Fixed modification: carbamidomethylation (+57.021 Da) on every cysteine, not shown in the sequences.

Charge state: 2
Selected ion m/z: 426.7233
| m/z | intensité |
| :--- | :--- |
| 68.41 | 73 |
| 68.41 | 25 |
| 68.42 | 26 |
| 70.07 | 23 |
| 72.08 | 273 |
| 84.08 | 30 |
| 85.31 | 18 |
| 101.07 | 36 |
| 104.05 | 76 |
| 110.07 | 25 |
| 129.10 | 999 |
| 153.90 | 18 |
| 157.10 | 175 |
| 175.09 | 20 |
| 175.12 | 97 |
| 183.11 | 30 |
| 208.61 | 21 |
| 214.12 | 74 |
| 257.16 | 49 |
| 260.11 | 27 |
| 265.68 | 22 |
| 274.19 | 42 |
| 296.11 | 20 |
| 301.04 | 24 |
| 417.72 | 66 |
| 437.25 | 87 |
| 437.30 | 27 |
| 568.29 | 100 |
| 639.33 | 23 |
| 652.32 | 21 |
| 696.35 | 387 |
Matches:
1) RAGIT[Phospho]VR, probability 0.99
Chemical formula: C32H62N13O12P; Calculated mass: 851.4379 Da; Mass error: -6.8 ppm; Intensity explained: 35%; Stretches of unproven order: A2-G3, I4-T5
Peak annotations:
72.08,immonium V
175.12,y(1)
257.16,y(2)-NH3
274.19,y(2)
417.72,parent-H2O++
568.29,y(4)
696.35,y(6)

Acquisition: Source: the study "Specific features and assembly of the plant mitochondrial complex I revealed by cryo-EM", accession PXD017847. The sample was prepared from Brassica oleracea var. botrytis. The data come from Q Exactive.